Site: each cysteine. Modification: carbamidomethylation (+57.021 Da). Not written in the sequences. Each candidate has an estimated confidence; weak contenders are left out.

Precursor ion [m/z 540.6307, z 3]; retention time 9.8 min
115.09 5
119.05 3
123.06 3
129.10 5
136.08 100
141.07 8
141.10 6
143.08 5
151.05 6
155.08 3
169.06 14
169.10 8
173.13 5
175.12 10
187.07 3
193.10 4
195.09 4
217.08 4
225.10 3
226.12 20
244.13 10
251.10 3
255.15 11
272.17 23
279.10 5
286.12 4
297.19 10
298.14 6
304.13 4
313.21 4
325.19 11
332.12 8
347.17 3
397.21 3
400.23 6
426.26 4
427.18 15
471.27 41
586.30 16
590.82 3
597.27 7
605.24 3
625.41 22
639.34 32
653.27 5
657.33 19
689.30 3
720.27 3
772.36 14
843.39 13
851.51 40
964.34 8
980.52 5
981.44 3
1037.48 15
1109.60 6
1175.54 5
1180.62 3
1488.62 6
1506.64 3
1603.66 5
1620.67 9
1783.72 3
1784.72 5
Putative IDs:
1. AATVPAEEPEPPKKR (secure)
Mods: none; Formula: C71H118N20O23; Calculated mass: 1618.8679 Da; Protein match: Chromatin modification-related protein (SMACR_08439, A0A8S8ZW20); Residues: 537-551; Taxon: Sordaria macrospora; Order not shown by the fragments: P9-E10, P11-K14
Matched peaks:
115.09 5 a2
119.05 3 ?
123.06 3 ?
129.10 5 ?
136.08 100 ?
141.07 8 ?
141.10 6 ?
143.08 5 b2
151.05 6 ?
155.08 3 ?
169.06 14 ?
169.10 8 ?
173.13 5 ?
175.12 10 y1
187.07 3 ?
193.10 4 ?
195.09 4 ?
217.08 4 ?
225.10 3 ?
226.12 20 b3-H2O
244.13 10 b3
251.10 3 ?
255.15 11 ?
272.17 23 ?
279.10 5 ?
286.12 4 ?
297.19 10 ?
298.14 6 internal-PAE
304.13 4 ?
313.21 4 y5²⁺
325.19 11 b4-H2O
332.12 8 ?
347.17 3 ?
397.21 3 internal-VPAE
400.23 6 ?
426.26 4 y7²⁺
427.18 15 internal-PAEE
471.27 41 ?
586.30 16 ?
590.82 3 y10²⁺
597.27 7 ?
605.24 3 ?
625.41 22 y5
639.34 32 y11²⁺
653.27 5 internal-PAEEPE
657.33 19 ?
689.30 3 ?
720.27 3 ?
772.36 14 ?
843.39 13 ?
851.51 40 y7
964.34 8 ?
980.52 5 ?
981.44 3 ?
1037.48 15 ?
1109.60 6 y9
1175.54 5 ?
1180.62 3 y10
1488.62 6 ?
1506.64 3 ?
1603.66 5 ?
1620.67 9 ?
1783.72 3 ?
1784.72 5 ?

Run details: This one is from Sordaria macrospora. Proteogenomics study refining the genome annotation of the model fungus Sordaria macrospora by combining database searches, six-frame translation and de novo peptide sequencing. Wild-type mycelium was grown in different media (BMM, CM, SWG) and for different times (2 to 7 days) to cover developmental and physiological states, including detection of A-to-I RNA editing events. Experimental condition: strain: R19027 (wild type); genotype: wild type; genome: PRJNA391581; material: mycelium; time: 7 days; medium: BMM liquid medium; method: trypsin digestion, pH 8. Proteins were digested with trypsin.